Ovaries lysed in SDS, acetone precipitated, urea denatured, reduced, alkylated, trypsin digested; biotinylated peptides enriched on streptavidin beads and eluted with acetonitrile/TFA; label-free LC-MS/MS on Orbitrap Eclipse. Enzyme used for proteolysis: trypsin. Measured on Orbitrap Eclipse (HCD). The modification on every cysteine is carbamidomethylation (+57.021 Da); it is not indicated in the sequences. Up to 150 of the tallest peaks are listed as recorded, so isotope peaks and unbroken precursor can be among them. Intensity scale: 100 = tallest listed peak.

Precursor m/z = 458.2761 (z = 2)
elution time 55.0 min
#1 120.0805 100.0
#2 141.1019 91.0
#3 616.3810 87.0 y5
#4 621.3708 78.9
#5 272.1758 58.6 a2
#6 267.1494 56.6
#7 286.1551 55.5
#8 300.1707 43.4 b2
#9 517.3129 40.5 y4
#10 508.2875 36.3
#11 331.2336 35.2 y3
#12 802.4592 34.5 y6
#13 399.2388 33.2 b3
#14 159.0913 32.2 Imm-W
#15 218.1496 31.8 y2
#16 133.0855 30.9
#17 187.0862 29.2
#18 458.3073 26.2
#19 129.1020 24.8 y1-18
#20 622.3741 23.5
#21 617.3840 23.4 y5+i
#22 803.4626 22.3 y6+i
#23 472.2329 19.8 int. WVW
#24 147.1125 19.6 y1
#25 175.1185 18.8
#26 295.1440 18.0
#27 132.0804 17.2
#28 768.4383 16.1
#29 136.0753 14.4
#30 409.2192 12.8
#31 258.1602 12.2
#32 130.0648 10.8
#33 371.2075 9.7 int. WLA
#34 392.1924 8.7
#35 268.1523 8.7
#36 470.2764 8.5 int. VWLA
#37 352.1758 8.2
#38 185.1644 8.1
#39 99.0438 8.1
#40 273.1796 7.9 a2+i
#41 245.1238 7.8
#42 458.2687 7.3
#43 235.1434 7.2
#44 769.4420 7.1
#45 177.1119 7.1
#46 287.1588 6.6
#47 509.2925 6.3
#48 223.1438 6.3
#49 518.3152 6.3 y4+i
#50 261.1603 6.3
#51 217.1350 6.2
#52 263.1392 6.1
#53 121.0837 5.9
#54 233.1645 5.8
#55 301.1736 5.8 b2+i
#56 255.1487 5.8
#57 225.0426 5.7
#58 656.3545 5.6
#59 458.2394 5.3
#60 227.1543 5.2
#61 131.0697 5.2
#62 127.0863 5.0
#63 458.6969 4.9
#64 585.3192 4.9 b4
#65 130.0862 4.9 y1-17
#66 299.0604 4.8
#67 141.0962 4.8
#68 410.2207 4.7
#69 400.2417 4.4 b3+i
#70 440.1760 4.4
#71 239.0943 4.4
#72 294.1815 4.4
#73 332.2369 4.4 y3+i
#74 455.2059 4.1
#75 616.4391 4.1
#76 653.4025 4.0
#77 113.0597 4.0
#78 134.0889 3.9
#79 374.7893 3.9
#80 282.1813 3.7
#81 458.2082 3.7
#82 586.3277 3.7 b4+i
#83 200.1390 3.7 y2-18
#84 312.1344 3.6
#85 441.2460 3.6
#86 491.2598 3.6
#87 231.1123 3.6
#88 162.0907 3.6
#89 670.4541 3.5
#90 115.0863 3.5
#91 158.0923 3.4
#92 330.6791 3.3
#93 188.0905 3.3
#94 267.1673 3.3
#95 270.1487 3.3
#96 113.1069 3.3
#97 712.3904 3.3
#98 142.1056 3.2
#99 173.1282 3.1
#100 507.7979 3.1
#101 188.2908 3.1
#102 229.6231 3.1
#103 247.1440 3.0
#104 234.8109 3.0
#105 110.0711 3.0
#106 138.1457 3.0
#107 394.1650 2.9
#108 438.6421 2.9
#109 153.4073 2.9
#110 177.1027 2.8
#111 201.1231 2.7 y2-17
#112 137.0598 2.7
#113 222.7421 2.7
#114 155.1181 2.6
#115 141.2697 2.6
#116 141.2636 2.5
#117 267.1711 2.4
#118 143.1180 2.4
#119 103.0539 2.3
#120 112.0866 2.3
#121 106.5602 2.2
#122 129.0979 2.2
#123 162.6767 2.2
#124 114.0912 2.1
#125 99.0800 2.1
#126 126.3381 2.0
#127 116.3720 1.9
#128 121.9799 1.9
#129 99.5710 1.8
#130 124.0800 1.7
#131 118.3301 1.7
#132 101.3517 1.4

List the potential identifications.
LWVWLAK - firm

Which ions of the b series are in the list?
b2, b3 and b4.

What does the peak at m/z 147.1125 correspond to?
The signal at m/z 147.1125 corresponds to y1, namely the last residue (K), charge 1+.